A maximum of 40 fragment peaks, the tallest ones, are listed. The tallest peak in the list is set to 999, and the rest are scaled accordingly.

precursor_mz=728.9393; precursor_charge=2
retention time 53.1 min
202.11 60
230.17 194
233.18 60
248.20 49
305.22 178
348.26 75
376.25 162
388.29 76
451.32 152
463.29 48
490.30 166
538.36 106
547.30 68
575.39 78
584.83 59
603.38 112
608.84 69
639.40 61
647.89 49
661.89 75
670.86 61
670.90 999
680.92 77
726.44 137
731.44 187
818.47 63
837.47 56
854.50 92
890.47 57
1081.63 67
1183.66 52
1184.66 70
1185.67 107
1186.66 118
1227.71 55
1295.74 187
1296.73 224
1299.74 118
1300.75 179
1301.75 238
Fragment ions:
305.22  cleaved tag
348.26  a1
376.25  b1
451.32  y1
490.30  b2
538.36  y2
575.39  a3
603.38  b3
639.40  y3
726.44  y4
731.44  b4
818.47  b5
837.47  y5-NH3
854.50  y5
1081.63  y7
Peptide: (tmtpro)-ANLQSTSK(tmtpro) (99%)
PTMs: a TMTpro tag on the N-terminus and a TMTpro tag on K8; Chemical formula: C50[13C]14H111N13[15N]4O20; Monoisotopic mass: 1455.8542 Da; Error: +6.7 ppm; Share of listed intensity explained: 34%; Neutral mass: 1455.864 Da; Order taken from the database: none

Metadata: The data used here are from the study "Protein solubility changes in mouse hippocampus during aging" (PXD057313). The material is from Mus musculus. Cleaved with trypsin. Mass spectrometer Orbitrap Exploris 480, fragmentation HCD.